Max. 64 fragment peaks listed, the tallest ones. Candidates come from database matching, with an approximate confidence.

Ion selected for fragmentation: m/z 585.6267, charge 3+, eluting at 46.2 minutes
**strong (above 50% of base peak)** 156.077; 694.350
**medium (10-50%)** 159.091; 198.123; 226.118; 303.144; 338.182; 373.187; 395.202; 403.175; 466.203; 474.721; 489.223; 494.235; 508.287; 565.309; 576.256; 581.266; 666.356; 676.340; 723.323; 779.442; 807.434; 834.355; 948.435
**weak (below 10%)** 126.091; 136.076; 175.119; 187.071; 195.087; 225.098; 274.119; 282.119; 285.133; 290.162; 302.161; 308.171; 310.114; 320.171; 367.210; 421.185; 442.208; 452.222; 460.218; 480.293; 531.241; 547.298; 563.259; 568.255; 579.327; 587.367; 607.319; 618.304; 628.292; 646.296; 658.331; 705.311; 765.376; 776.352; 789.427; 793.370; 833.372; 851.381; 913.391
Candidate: LSHGLGEIPQFSWFH (confidence 99%)
Modifications: none
Formula: C84H115N21O21
Calculated mass: 1753.8576 Da
Neutral mass: 1753.858 Da
Peptide ends: one end was not made by the enzyme
Peaks accounted for:
y1	156.077
y2	303.144
y3	489.223
y4	576.256
y5	723.323
y6	851.381
y7	948.435
y7^2+	474.721
b3	338.182
b4	395.202
b5	508.287
b6	565.309
b7	694.350
b8	807.434
y2-18	285.133
y5-18	705.311
y6-18	833.372
y6-17	834.355
y7-17^2+	466.203
b3-18	320.171
b6-18	547.298
b7-18	676.340
b8-18	789.427
a4	367.210
a5	480.293
a7	666.356
a8	779.442
int. GE	187.071
int. HG	195.087
int. PQ-28	198.123
int. SH	225.098
int. PQ	226.118
int. SW	274.119
int. SHG	282.119
int. HGL	308.171
int. PQF	373.187
int. FSW-18	403.175
int. FSW	421.185
int. PQFS	460.218
int. FSWF	568.255
int. PQFSW	646.296
int. PQFSWF	793.370
immonium W	159.091

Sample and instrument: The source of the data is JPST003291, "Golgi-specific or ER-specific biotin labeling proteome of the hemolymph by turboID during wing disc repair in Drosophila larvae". Sample origin: Drosophila melanogaster. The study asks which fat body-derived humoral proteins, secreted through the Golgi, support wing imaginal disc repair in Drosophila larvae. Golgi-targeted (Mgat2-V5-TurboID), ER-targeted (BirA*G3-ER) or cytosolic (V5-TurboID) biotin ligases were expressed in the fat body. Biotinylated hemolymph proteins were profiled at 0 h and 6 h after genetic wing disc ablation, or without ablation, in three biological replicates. Sample conditions: material: larval hemolymph; genotype: fat body Mgat2-V5-TurboID (Golgi-targeted); treatment: wing disc ablation. Proteins were cut into peptides with trypsin. Spectra from Q Exactive, fragmentation method HCD.